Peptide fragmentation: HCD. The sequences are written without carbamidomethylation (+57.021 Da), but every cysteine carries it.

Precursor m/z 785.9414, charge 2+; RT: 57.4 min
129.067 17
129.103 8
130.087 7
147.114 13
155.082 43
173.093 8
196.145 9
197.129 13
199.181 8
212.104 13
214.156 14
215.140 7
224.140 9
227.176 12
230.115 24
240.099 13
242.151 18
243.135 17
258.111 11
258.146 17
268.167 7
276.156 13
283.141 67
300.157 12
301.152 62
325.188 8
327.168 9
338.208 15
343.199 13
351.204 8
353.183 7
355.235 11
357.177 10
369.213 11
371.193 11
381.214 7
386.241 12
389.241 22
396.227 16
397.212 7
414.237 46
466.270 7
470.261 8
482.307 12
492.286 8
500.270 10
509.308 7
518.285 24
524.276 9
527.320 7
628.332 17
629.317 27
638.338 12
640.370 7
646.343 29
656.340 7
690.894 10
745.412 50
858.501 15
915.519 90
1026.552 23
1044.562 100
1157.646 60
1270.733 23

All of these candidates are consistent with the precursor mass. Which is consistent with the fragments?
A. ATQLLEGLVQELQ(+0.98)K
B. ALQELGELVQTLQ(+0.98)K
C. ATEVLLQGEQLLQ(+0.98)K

A fits best.

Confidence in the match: high, 99%
Annotated peaks:
147.114  y1 +K
276.156  y2 +Q(+0.98)
389.241  y3 +L
518.285  y4 +E
646.343  y5 +Q
745.412  y6 +V
858.501  y7 +L
915.519  y8 +G
1044.562  y9 +E
1157.646  y10 +L
1270.733  y11 +L
173.093  b2 +AT
301.152  b3 +Q
414.237  b4 +L
527.320  b5 +L
129.103  y1-18
130.087  y1-17
258.146  y2-18
500.270  y4-18
628.332  y5-18
629.317  y5-17
1026.552  y9-18
690.894  y12-18^2+
155.082  b2-18
283.141  b3-18
396.227  b4-18
397.212  b4-17
509.308  b5-18
386.241  a4
199.181  internal LL-28
212.104  internal TQ-18
214.156  internal QL-28
215.140  internal LE-28
227.176  internal LL
230.115  internal TQ
240.099  internal QE-18
242.151  internal QL
243.135  internal LE
258.111  internal QE
300.157  internal LEG
325.188  internal TQL-18
343.199  internal TQL
353.183  internal QEL-18
355.235  internal QLL
357.177  internal VQE
371.193  internal QEL
470.261  internal LVQE